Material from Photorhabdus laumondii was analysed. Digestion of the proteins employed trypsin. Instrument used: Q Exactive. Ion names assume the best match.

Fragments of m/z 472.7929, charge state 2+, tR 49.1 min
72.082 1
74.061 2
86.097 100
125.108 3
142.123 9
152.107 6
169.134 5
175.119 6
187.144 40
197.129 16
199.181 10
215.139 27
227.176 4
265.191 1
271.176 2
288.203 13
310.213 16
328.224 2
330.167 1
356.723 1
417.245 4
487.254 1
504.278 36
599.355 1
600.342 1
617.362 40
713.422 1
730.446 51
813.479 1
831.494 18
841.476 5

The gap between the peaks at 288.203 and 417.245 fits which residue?
The match is glutamate (E): gap 129.042, residue mass 129.043.

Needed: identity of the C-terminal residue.
R, that is, arginine.

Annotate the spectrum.
175.119 [y1 +R]; 288.203 [y2 +L]; 417.245 [y3 +E]; 504.278 [y4 +S]; 617.362 [y5 +L]; 730.446 [y6 +L]; 831.494 [y7 +T]; 215.139 [b2 +LT]; 328.224 [b3 +L]; 271.176 [y2-NH3]; 487.254 [y4-NH3]; 599.355 [y5-H2O]; 713.422 [y6-NH3]; 356.723 [y6-H2O^2+]; 813.479 [y7-H2O]; 197.129 [b2-H2O]; 310.213 [b3-H2O]; 187.144 [a2]; 199.181 [int LL-CO]; 227.176 [int LL]; 330.167 [int LSE]; 74.061 [imm. T]; 86.097 [imm. L/I]

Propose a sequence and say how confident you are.
1) LTLLSELR, near certain, 99%

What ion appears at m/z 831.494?
What appears at m/z 831.494 is y7, namely the last 7 residues (TLLSELR), charge 1+.

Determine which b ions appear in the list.
b2 and b3.